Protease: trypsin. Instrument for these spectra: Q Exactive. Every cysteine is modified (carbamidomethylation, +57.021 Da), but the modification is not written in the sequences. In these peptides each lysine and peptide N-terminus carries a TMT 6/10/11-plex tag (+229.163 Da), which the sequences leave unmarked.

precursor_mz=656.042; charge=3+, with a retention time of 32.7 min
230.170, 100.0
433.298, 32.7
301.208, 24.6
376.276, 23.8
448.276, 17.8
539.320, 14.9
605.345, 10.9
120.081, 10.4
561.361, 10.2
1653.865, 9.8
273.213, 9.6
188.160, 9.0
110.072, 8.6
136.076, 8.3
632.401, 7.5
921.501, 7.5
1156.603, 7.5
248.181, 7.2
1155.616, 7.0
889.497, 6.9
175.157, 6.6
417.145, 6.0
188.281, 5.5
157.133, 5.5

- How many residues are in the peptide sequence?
  13 residues long.

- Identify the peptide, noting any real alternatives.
  1) AFLAAADKDGDGK (near certain, 99%)

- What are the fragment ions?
  y_1 376.28
y_2 433.30
y_4 605.35
y_6^2+ 539.32
b_1 301.21
b_2 448.28
b_3 561.36
b_4 632.40
b_7 889.50
a_1 273.21
F immonium 120.08
tag ion 230.17

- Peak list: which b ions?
  b1, b2, b3, b4 and b7.